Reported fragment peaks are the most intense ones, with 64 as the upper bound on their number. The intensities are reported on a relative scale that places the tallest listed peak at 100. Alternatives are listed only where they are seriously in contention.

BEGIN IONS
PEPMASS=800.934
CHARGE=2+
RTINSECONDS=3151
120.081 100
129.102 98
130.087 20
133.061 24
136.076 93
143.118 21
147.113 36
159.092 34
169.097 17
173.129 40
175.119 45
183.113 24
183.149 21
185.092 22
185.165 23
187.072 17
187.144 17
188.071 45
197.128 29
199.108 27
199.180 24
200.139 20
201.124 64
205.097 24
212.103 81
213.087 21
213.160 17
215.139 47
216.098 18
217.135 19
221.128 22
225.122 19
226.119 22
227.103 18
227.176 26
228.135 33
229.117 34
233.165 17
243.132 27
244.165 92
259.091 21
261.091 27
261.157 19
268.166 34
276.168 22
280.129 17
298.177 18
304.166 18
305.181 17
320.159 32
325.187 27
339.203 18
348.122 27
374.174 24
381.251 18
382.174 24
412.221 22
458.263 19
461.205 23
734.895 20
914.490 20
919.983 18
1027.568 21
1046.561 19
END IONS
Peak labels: 147.113 [y1 +K], 244.165 [y2 +P], 914.490 [y9], 1027.568 [y10 +L], 201.124 [b2 +LS], 461.205 [b4 +ME], 129.102 [y1-H2O], 130.087 [y1-NH3], 183.113 [b2-H2O], 173.129 [a2], 304.166 [a3]
Best match: LSMELLQEAGVSVPK
ID confidence: favoured, 70%
Neutral mass: 1599.853 Da

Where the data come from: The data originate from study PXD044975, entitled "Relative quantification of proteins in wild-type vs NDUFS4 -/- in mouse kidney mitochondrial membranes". The sample was taken from Mus musculus. Sample details: material: kidney mitochondrial membranes; genotype: Ndufs4 knockout (-/-); health: Leigh syndrome model; time: age 4-5 weeks. The proteins had been digested by trypsin. The peptide ions were fragmented by HCD; the mass spectrometer was Q Exactive HF.